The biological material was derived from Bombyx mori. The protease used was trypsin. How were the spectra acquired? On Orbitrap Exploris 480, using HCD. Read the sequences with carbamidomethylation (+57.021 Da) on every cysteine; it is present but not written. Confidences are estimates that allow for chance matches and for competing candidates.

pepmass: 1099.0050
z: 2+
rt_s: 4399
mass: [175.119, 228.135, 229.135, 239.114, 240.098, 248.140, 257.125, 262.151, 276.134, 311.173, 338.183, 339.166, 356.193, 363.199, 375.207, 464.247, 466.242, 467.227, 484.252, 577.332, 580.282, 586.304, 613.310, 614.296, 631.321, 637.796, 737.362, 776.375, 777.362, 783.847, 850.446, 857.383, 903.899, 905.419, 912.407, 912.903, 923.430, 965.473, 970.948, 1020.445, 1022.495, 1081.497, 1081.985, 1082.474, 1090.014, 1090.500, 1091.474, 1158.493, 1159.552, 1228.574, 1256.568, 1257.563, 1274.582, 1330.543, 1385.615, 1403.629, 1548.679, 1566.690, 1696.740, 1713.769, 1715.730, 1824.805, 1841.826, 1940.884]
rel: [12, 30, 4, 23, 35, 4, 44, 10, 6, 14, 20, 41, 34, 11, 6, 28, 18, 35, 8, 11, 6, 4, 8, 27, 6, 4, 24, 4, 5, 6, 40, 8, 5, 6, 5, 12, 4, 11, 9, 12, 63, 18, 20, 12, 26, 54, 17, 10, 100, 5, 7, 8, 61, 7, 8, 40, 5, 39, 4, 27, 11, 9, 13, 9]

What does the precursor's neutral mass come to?
M = (m/z − 1.00728) × 2 = 2195.995 Da.

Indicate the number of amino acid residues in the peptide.
Residues: 18.

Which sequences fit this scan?
QQVQFYEN[+0.9840]HGDICITTSR (prob. 0.99)

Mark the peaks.
175.119 y1; 228.135 int(QV); 239.114 b2-H2O; 240.098 b2-NH3; 248.140 int(QF-CO); 257.125 b2; 262.151 y2; 276.134 int(QF); 338.183 b3-H2O; 339.166 b3-NH3; 356.193 b3; 363.199 y3; 464.247 y4; 466.242 b4-H2O; 467.227 b4-NH3; 484.252 b4; 577.332 y5; 580.282 y10^2; 613.310 b5-H2O; 614.296 b5-NH3; 631.321 b5; 637.796 y11^2; 737.362 y6; 776.375 b6-H2O; 777.362 b6-NH3; 783.847 y13^2; 850.446 y7; 857.383 y14^2; 905.419 b7-H2O; 912.407 y15-H2O^2; 912.903 y15-NH3^2; 923.430 b7; 965.473 y8; 970.948 y16^2; 1020.445 b8-H2O; 1022.495 y9; 1090.500 p-NH3^2; 1158.493 b9-NH3; 1159.552 y10; 1256.568 y11-H2O; 1257.563 y11-NH3; 1274.582 y11; 1330.543 b11-NH3; 1385.615 y12-H2O; 1403.629 y12; 1548.679 y13-H2O; 1566.690 y13; 1696.740 y14-NH3; 1713.769 y14; 1824.805 y15-NH3; 1841.826 y15; 1940.884 y16

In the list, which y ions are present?
y1, y2, y3, y4, y5, y6, y7, y8, y9, y10, y11, y12, y13, y14, y15 and y16.

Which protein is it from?
Vitellogenin (VG, Q27309), residues 1703 to 1720 (shared; other genes: 1).